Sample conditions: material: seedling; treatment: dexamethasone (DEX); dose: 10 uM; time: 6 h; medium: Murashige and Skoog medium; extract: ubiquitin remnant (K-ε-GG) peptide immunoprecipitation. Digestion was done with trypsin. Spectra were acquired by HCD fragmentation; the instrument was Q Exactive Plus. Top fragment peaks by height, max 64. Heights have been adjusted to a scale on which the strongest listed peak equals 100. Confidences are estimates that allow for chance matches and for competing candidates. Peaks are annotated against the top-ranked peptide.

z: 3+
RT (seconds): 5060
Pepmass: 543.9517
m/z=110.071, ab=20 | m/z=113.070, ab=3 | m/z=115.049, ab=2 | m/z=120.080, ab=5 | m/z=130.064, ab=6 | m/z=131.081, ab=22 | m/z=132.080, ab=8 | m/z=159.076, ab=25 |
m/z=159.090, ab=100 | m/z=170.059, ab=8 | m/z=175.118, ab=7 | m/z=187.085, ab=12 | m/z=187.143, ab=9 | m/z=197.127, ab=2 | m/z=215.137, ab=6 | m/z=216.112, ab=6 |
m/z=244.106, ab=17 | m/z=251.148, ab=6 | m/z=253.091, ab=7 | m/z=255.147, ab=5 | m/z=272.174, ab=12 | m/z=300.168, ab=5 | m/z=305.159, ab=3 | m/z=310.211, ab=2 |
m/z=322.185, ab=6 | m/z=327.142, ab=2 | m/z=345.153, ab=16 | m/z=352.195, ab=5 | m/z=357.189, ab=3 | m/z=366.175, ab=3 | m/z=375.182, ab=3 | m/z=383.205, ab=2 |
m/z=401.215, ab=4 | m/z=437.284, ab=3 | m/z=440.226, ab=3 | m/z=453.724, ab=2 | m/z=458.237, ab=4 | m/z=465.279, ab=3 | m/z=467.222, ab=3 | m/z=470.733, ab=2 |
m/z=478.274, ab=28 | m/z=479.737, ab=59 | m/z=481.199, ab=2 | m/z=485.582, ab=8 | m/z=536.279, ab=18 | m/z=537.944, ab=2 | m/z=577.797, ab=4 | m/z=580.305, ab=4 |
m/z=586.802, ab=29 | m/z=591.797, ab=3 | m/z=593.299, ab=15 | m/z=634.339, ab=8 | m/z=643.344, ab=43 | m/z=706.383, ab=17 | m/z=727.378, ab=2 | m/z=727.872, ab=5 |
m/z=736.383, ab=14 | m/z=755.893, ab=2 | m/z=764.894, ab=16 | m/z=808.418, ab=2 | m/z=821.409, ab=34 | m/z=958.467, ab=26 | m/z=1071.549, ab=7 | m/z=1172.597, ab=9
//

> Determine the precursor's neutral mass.
That works out to 1628.833 Da: (m/z − 1.00728) × 3.

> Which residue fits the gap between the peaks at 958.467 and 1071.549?
It works out to 113.082, which fits leucine or isoleucine (L/I) (residue mass 113.084).

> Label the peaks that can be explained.
y1 175.12, y2 322.19, y4 478.27, y5 593.30, y6 706.38, y7 821.41, y8 958.47, y8++ 479.74, y9 1071.55, y9++ 536.28, y10 1172.60, y10++ 586.80, y11++ 643.34, y12++ 736.38, y13++ 764.89, b2 159.08, b3 345.15, b4 458.24, y2-NH3 305.16, y8-H2O++ 470.73, y10-H2O++ 577.80, y11-H2O++ 634.34, y12-H2O++ 727.38, y12-NH3++ 727.87, y13-H2O++ 755.89, b3-H2O 327.14, b4-H2O 440.23, b8-H2O++ 453.72, a2 131.08, p-H2O+++ 537.94, internal LT-CO 187.14, internal LT-H2O 197.13, internal LT 215.14, internal GW-CO 216.11, internal GW 244.11, internal LH 251.15, internal HD 253.09, internal WL-CO 272.17, internal WL 300.17, internal TLH 352.20, internal GWL 357.19, internal LHD 366.18, internal WLT-H2O 383.21, internal WLT 401.22, internal LTLH 465.28, internal TLHD 467.22, internal HDLD 481.20, imm(H) 110.07, imm(F) 120.08, imm(W) 159.09

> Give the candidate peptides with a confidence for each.
TGWLTLHDLDGVFR
Probability: 0.99

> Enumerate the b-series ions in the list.
b2, b3 and b4.